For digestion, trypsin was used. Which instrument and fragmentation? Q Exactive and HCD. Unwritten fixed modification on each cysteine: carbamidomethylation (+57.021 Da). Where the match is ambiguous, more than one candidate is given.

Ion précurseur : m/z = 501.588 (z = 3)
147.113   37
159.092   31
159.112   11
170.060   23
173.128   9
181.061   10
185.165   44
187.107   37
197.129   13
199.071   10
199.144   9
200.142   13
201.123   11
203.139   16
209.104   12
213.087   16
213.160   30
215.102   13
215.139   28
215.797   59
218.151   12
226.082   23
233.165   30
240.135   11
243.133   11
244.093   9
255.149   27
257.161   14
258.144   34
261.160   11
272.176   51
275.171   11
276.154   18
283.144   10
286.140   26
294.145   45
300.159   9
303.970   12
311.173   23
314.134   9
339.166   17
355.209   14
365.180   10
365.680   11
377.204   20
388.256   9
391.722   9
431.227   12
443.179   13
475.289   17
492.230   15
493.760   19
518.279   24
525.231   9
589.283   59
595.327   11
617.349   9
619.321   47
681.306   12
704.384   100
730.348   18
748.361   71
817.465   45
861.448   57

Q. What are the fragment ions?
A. 147.113 y1 +K; 218.151 y2 +A; 355.209 y3 +H; 619.321 y5 +TY; 748.361 y6 +E; 861.448 y7 +L; 431.227 y7²⁺; 244.093 b2 +EN; 200.142 y2-H2O; 201.123 y2-NH3; 730.348 y6-H2O; 365.680 y6-H2O²⁺; 226.082 b2-H2O; 339.166 b3-H2O; 525.231 b5-H2O; 286.140 int. ADV

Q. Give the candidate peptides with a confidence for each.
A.
1) ENIADVLETYHAK (99%)
Probable second peptide in the scan: WLSVLEEK/2 at m/z 502.28, with 276.154 y2; 518.279 y4; 617.349 y5; 704.384 y6; 817.465 y7